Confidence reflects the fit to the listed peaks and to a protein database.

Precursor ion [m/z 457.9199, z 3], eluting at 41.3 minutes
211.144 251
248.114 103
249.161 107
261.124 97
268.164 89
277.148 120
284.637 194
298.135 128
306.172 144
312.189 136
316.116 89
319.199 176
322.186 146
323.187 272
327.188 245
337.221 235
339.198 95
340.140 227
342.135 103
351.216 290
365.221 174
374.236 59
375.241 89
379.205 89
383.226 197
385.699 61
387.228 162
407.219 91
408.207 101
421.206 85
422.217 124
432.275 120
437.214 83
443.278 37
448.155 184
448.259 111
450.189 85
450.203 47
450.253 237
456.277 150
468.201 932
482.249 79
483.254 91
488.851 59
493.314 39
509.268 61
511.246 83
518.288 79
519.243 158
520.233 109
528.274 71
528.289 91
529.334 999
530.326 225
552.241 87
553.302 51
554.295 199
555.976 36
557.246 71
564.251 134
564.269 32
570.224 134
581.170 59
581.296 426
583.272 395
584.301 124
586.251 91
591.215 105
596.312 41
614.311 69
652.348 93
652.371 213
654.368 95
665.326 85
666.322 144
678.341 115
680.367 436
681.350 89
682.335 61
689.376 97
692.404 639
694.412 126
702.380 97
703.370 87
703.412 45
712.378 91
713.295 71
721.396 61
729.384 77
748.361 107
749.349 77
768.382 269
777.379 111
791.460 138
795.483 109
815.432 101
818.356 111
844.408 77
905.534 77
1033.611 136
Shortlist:
- AMHQIVYPITAK: 99%
Chemical formula: C63H102N16O16S; Explained intensity: 31%; Bond coverage: 7 of 11; Measured neutral mass: 1370.738 Da; Residues whose order the peaks leave open: A1-H3, T10-K12
Fragment ions: 529.33: y5, 468.20: b4, 692.40: y6, 680.37: b6, 581.30: b5, 340.14: b3, 319.20: y3, 387.23: y7-H2O 2+, 791.46: y7, 564.25: b5-NH3, 422.22: b7 2+, 432.28: y4, 450.19: b4-H2O

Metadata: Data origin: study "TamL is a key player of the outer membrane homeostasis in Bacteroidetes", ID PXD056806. Organism: Flavobacterium johnsoniae. Experimental condition: medium: CYE medium. The proteins were cleaved with trypsin. Instrument of acquisition: timsTOF Pro.